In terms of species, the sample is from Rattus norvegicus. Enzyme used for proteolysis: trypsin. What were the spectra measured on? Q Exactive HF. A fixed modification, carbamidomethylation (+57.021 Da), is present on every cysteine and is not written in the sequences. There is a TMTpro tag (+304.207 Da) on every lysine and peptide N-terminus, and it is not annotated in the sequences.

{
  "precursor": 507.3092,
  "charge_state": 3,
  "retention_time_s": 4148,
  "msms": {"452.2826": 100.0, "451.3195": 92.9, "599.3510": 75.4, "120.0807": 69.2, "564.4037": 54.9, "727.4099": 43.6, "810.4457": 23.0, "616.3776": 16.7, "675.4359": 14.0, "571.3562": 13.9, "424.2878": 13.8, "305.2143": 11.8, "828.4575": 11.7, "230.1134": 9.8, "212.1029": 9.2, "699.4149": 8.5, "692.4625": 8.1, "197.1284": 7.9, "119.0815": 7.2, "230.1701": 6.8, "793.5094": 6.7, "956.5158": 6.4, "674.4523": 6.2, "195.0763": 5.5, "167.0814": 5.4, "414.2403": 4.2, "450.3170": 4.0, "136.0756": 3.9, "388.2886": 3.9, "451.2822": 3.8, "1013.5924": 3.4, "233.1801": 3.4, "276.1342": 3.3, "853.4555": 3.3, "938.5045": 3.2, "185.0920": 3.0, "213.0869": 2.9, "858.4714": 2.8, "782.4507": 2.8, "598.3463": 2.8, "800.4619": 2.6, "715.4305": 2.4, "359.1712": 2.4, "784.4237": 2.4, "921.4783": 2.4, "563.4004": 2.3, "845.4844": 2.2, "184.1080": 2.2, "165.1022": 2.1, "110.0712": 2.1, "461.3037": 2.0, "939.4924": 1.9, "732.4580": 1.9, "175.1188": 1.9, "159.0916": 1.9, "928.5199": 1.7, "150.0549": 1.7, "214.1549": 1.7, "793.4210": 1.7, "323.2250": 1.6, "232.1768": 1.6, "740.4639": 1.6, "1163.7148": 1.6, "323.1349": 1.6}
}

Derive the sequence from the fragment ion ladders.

Neutral precursor mass: 1518.906 Da, from m/z 507.3092 at charge 3+.

Start at 19.018 (water plus a proton) and follow the y series from the C-terminus:
y1 451.3195: +432.3017 = K(+304.21)
y2 564.4037: +113.0842 = L/I
y3 692.4625: +128.0588 = Q
y4 793.5094: +101.0469 = T
From the last y ion to the intact peptide (MH+): 726.40 = a gap, left open

b series from the N-terminal end, starting value H+ (1.007):
b1 452.2826: +451.2753 = F with the terminal +304.21
b2 599.3510: +147.0684 = F
b3 727.4099: +128.0589 = Q
b4 828.4575: +101.0476 = T
b5 956.5158: +128.0583 = Q
Subtract the last b ion from the whole peptide (MH+, less water): 545.39 = a gap (could be K(+304.21) + L/I, in either order)

The peptide in the match is FFQTQIK, at 1518.906 Da by calculation. The ladders do not distinguish L from I.

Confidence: 0.99
Fragment ions: 120.08: immonium F | 212.10: QT-H2O internal | 230.11: QT internal | 276.13: FQ internal | 305.21: tag ion | 424.29: a1 | 451.32: y1 | 452.28: b1 | 564.40: y2 | 571.36: a2 | 599.35: b2 | 674.45: y3-H2O | 675.44: y3-NH3 | 692.46: y3 | 699.41: a3 | 727.41: b3 | 793.51: y4 | 800.46: a4 | 810.45: b4-H2O | 828.46: b4 | 928.52: a5 | 938.50: b5-H2O | 939.49: b5-NH3 | 956.52: b5